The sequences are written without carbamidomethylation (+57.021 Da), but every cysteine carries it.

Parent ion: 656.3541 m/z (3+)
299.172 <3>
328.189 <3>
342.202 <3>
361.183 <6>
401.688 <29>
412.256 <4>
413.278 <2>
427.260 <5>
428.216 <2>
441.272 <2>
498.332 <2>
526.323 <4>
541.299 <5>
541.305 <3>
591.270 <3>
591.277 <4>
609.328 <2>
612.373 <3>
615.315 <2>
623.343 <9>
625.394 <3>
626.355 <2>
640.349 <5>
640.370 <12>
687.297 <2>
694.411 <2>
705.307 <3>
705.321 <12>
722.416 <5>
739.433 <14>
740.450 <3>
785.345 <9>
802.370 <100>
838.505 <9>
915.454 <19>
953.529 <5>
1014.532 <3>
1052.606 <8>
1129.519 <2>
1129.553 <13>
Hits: {"ANILEVVVN[Deamidated]VIPNTEGER": "secure, 99%"}
Modifications: deamidation on N9; Theoretical neutral mass: 1966.0371 Da; Precursor mass error: +1.7 ppm; Intensity explained: 85%; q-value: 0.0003; Order not shown by the fragments: A1-I3, T14-E15, G16-R18
Peak labels:
m/z 299.17: b3
m/z 328.19: internal EVV
m/z 342.20: internal LEV
m/z 361.18: y3
m/z 401.69: y7^2+
m/z 412.26: b4
m/z 441.27: internal LEVV
m/z 541.30: b5
m/z 591.27: y5
m/z 612.37: a6
m/z 623.34: b6-NH3
m/z 640.37: b6
m/z 687.30: y6-H2O
m/z 705.32: y6
m/z 722.42: b7-NH3
m/z 739.43: b7
m/z 785.35: y7-NH3
m/z 802.37: y7
m/z 838.51: b8
m/z 915.45: y8
m/z 953.53: b9
m/z 1014.53: y9
m/z 1052.61: b10
m/z 1129.55: y10

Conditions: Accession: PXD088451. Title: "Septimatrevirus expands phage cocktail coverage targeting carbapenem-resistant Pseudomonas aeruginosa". Proteolysis: trypsin. The experiment used timsTOF HT as its mass spectrometer.